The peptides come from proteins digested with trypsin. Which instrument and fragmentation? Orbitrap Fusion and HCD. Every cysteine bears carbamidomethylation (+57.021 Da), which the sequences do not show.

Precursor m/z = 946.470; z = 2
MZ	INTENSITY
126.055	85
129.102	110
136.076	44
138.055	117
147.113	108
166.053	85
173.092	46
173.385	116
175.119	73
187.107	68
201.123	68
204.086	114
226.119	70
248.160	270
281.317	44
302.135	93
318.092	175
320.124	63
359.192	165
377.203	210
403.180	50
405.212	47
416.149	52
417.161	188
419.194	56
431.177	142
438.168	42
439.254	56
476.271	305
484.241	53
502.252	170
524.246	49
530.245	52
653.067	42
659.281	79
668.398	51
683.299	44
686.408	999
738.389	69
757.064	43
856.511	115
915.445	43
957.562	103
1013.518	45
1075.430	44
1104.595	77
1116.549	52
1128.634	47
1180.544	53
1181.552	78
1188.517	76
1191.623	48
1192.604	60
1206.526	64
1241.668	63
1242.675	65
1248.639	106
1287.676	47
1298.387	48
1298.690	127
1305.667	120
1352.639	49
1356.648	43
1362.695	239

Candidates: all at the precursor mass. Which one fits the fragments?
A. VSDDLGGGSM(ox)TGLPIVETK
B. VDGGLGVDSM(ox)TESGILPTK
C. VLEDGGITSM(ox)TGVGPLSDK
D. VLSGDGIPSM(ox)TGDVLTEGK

A fits best. Matched b and y ions by option: 18 for A, 2 for B, 1 for C and 1 for D.

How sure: firm, 99%
Fragment annotation:
  129.102 y1-H2O
  147.113 y1
  187.107 b2
  248.160 y2
  302.135 b3
  318.092 int. SDD
  359.192 y3-H2O
  377.203 y3
  417.161 b4
  419.194 int. M(ox)TGL
  431.177 int. SDDL
  439.254 int. PIVE
  476.271 y4
  502.252 a5
  530.245 b5
  668.398 y6-H2O
  683.299 b8-H2O
  686.408 y6
  738.389 y15++
  856.511 y8
  957.562 y9
  1075.430 b12-H2O
  1104.595 y10
  1188.517 b13-H2O
  1191.623 y11
  1206.526 b13
  1241.668 y13-CH4SO
  1242.675 y13-CH4SO M+1
  1248.639 y12
  1298.690 y14-CH4SO
  1305.667 y13
  1362.695 y14